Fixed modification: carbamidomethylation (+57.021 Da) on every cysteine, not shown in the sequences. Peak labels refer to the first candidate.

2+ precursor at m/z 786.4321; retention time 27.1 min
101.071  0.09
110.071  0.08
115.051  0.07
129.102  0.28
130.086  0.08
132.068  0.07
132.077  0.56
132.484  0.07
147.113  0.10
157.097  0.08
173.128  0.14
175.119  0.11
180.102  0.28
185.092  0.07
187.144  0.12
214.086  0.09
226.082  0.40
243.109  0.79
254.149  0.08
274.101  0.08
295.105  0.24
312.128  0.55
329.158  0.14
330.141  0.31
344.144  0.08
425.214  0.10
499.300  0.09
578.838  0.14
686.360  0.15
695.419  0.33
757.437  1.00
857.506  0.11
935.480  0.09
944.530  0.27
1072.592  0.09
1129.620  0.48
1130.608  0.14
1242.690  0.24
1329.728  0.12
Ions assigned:
- y1 +K, 147.11
- y9, 857.51
- y10 +S, 944.53
- y11 +Q, 1072.59
- y12 +G, 1129.62
- y13 +L, 1242.69
- y14 +S, 1329.73
- b2 +NQ, 243.11
- b3 +S, 330.14
- y1-H2O, 129.10
- y1-NH3, 130.09
- b2-NH3, 226.08
- b3-H2O, 312.13
- b4-H2O, 425.21
- int. PS-CO, 157.10
- int. PS, 185.09
- imm. Q, 101.07
Candidate: NQSLGQSAPSLTAGLK [fairly confident, 90%]
Mods: none
Elemental formula: C66H114N20O24
Mass error: +11.5 ppm
Bond coverage: 7 of 15
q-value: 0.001
Protein match: Microtubule-associated serine/threonine-protein kinase 2 (MAST2, Q6P0Q8)
Measured neutral mass: 1570.850 Da

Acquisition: The sample is from Homo sapiens. The sample: strain: 5-8F nasopharyngeal carcinoma cell line; material: cell lysate; health: nasopharyngeal carcinoma; extract: anti-EphA2 co-immunoprecipitate, SDS-PAGE in-gel tryptic digest. Peptides were produced with trypsin as the protease. The instrument in this experiment was Q Exactive; ions were fragmented by HCD.